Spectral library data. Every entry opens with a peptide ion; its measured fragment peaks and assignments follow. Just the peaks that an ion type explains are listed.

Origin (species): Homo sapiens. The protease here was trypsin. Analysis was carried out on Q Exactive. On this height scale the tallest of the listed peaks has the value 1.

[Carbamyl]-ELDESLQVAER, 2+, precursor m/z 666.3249
145.0605/0.31 a1
173.0554/1.00 b1
175.1187/0.39 y1
183.1118/0.04 internal-SL-H2O
201.1222/0.10 internal-SL
229.1161/0.20 internal-LD
242.1493/0.04 internal-LQ
245.0759/0.21 internal-DE
258.1446/0.09 a2
268.1283/0.03 b2-H2O
286.1393/0.15 b2
304.1617/0.19 y2
314.0977/0.18 internal-DES-H2O
329.1819/0.03 internal-SLQ
332.1086/0.08 internal-DES
340.1519/0.09 internal-LDE-H2O
358.1605/0.20 internal-LDE
375.1977/0.38 y3
383.1553/0.03 b3-H2O
401.1657/0.09 b3
474.2669/0.36 y4
585.3009/0.08 y5-NH3
602.3247/0.48 y5
715.4067/0.40 y6
802.4384/0.86 y7
931.4829/0.58 y8
1046.5052/0.73 y9
1159.5958/0.27 y10
Probability: 0.90